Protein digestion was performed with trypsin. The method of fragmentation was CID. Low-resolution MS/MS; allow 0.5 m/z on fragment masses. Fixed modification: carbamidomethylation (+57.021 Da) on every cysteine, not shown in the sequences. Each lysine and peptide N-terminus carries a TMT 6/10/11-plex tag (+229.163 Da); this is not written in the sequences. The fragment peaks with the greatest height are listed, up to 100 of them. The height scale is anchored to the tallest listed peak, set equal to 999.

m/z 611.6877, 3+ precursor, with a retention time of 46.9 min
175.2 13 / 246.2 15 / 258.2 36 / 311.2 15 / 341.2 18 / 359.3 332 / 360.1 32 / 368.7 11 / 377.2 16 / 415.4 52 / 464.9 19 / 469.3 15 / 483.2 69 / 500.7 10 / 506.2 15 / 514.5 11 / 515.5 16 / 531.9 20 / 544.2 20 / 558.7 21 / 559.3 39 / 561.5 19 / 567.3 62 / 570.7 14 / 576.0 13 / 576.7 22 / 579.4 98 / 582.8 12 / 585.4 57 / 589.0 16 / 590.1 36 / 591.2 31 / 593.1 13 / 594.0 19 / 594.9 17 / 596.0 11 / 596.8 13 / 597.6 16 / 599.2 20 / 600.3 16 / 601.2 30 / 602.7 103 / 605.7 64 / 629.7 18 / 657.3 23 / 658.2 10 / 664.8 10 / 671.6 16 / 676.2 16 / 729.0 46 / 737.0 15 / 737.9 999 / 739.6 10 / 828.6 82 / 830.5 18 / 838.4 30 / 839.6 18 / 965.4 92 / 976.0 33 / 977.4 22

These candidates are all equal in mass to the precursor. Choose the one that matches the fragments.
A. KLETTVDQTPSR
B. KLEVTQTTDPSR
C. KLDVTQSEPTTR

B fits best. Matched ions (b and y): 6 for A, 11 for B and 5 for C.

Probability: 99%
Assigned peaks:
ion	m/z
y3	359.3
y3 isotope	360.1
b3++	415.4
a1	559.3
y10++	567.3
b6++	579.4
prec-H2O+++	605.7
b9-H2O++	729.0
b9++	737.9